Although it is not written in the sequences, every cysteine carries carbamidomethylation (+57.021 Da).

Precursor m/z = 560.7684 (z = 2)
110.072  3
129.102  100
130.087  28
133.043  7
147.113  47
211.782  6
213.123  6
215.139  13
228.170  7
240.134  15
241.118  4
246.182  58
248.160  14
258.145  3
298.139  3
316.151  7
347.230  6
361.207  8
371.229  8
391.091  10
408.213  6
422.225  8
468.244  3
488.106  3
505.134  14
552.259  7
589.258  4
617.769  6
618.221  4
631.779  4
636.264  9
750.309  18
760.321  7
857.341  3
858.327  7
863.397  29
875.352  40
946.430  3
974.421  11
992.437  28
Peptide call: KELNCDDVK
Assignment confidence: near certain, 99%
Modifications: only the fixed ones
Formula: C45H77N13O18S
Theoretical neutral mass: 1119.5230 Da
Precursor mass error: -0.7 ppm
Explained intensity: 84%
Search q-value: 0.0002
Source protein: Type III pantothenate kinase (coaX, Q181F7)
Measured neutral mass: 1119.522 Da
Interpreted peaks:
110.072  3 [n/a]
129.102  100 [y1-H2O+]
130.087  28 [y1-NH3+]
133.043  7 [imm C(cam)]
147.113  47 [y1+]
211.782  6 [n/a]
213.123  6 [n/a]
215.139  13 [n/a]
228.170  7 [y2-H2O+]
240.134  15 [b2-H2O+]
241.118  4 [b2-NH3+]
246.182  58 [y2+]
248.160  14 [n/a]
258.145  3 [b2+]
298.139  3 [n/a]
316.151  7 [n/a]
347.230  6 [n/a]
361.207  8 [y3+]
371.229  8 [b3+]
391.091  10 [int CDD]
408.213  6 [n/a]
422.225  8 [n/a]
468.244  3 [b4-NH3+]
488.106  3 [n/a]
505.134  14 [int NCDD]
552.259  7 [p-NH3++]
589.258  4 [n/a]
617.769  6 [n/a]
618.221  4 [n/a]
631.779  4 [n/a]
636.264  9 [y5+]
750.309  18 [y6+]
760.321  7 [b6+]
857.341  3 [b7-H2O+]
858.327  7 [b7-NH3+]
863.397  29 [y7+]
875.352  40 [b7+]
946.430  3 [a8+]
974.421  11 [b8+]
992.437  28 [y8+]

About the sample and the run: Sample origin: Clostridioides difficile 630. Conditions of this sample: strain: 630; material: spores; extract: total spore proteins, urea 8 M. Protease: trypsin. Fragmentation was carried out by HCD, with Q Exactive HF as the instrument.